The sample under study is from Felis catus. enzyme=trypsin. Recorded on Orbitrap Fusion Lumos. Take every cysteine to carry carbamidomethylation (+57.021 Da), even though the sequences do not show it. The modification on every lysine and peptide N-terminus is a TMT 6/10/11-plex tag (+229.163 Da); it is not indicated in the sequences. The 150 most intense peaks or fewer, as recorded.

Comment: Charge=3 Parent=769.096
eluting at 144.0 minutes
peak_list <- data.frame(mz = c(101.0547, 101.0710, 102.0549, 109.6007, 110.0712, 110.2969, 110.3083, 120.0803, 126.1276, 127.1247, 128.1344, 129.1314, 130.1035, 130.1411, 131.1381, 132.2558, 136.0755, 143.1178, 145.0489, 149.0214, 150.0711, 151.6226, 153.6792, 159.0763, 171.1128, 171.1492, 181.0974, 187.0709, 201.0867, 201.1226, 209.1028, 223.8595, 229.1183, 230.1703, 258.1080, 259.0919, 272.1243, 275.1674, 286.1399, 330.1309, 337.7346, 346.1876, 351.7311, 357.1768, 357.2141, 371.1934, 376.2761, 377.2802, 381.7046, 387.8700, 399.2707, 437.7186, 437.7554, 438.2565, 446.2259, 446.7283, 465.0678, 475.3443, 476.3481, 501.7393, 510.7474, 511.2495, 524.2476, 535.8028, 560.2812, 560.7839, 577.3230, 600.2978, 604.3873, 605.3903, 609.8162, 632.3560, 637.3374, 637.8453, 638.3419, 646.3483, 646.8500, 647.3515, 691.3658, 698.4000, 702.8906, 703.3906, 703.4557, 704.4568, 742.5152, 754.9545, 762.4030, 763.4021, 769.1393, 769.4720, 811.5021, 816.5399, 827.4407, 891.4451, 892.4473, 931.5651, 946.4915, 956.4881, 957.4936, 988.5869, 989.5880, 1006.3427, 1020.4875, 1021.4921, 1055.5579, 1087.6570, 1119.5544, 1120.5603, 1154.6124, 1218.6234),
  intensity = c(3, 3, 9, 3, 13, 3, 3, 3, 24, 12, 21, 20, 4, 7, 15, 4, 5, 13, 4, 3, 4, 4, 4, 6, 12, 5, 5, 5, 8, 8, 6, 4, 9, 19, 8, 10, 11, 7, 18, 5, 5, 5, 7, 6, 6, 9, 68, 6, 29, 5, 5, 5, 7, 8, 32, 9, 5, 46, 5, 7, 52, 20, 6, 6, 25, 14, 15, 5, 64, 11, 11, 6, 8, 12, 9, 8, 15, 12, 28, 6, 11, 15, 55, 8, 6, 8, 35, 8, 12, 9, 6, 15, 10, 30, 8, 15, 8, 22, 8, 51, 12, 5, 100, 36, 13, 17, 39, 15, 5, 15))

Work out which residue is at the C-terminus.
Lysine (K).

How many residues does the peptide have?
Residue count: 17.

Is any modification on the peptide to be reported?
Yes, it has oxidation on M1.

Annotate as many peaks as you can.
| m/z | ion |
|---|---|
| 1020.4875 | b7 |
| 376.2761 | y1 |
| 604.3873 | y3 |
| 703.4557 | y4 |
| 988.5869 | y7 |
| 475.3443 | y2 |
| 1119.5544 | b8 |
| 1021.4921 | b7 M+1 |
| 762.4030 | b5 |
| 446.2259 | b2-H2O |
| 891.4451 | b6 |
| 691.3658 | b4 |
| 126.1276 | tag reporter |
| 956.4881 | b7-CH4SO |
| 128.1344 | tag reporter |
| 129.1314 | tag reporter |
| 230.1703 | intact tag |
| 286.1399 | int GDL |
| 1087.6570 | y8 |
| 931.5651 | y6 |
| 577.3230 | b3 |
| 1218.6234 | b9 |
| 816.5399 | y5 |
| 131.1381 | tag reporter |
| 1120.5603 | b8 M+1 |
| 1055.5579 | b8-CH4SO |
| 127.1247 | tag reporter |
| 989.5880 | y7 M+1 |
| 605.3903 | y3 M+1 |
| 272.1243 | int VGD |
| 259.0919 | int EE |
| 371.1934 | int VVGD |
| 102.0549 | immonium E |
| 229.1183 | int EV |
| 957.4936 | b7-CH4SO M+1 |
| 201.1226 | int SI |
| 763.4021 | b5 M+1 |
| 201.0867 | int AE |
| 704.4568 | y4 M+1 |
| 892.4473 | b6 M+1 |
| 130.1411 | tag reporter |
| 377.2802 | y1 M+1 |
| 698.4000 | b5-CH4SO |
| 476.3481 | y2 M+1 |
| 330.1309 | int AEE |

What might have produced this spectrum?
M[+15.9949]SINAEEVVVGDLVEVK
Assignment confidence: high, 99%

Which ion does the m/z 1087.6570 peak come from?
It is y8 at m/z 1087.6570: the last 8 residues (VGDLVEVK), charge 1+.

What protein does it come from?
Sodium/potassium-transporting ATPase subunit alpha (ATP1A1, A0ABI8A2Q4), residues 208 to 224.

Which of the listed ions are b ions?
b3, b4, b5, b6, b7, b8 and b9.

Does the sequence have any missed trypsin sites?
No missed cleavages.